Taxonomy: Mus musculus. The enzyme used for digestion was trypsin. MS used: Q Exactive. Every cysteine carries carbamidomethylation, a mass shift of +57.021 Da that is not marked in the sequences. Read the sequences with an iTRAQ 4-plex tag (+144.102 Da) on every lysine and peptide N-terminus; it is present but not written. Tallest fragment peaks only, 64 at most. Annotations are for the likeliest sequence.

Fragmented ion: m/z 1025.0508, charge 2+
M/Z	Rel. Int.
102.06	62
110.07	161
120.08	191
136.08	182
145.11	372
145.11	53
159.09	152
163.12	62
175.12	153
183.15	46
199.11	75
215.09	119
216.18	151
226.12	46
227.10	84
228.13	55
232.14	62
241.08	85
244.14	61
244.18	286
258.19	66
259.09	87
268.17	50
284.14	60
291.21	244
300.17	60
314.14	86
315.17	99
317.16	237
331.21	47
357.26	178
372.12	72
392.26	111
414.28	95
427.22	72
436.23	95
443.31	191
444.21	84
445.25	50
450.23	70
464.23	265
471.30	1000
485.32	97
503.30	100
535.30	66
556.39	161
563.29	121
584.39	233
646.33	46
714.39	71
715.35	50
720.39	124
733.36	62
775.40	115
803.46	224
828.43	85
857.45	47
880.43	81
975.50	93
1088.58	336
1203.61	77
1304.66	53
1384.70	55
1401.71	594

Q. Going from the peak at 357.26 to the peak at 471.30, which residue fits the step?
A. Measured gap 114.04 versus residue mass 114.04: a match to asparagine (N).

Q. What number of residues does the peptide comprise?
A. The peptide is 17 residues long.

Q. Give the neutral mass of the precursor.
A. 2048.087 Da, i.e. (m/z − 1.00728) × 2.

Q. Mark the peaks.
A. 120.08 [F immonium] | 145.11 [intact tag] | 175.12 [y1+] | 216.18 [a1+] | 232.14 [y2+] | 244.18 [b1+] | 314.14 [internal PTD] | 331.21 [y3+] | 357.26 [b2+] | 427.22 [internal LPTD] | 443.31 [a3+] | 445.25 [y4+] | 471.30 [b3+] | 556.39 [a4+] | 584.39 [b4+] | 714.39 [y7-CH4SO+] | 733.36 [y13++] | 828.43 [y8-CH4SO+] | 975.50 [y9-CH4SO+] | 1088.58 [y10-CH4SO+] | 1203.61 [y11-CH4SO+] | 1304.66 [y12-CH4SO+] | 1401.71 [y13-CH4SO+]

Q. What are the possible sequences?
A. VLNLPTDLFNSVM[+15.9949]NVGR, near certain, 99%

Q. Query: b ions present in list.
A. b1, b2, b3 and b4.

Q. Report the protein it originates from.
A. Ropporin-1 (Ropn1, Q9ESG2), residues 96 to 112.

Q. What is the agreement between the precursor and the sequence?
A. The calculated value is m/z 1025.0496, and the resulting error is +1.2 ppm.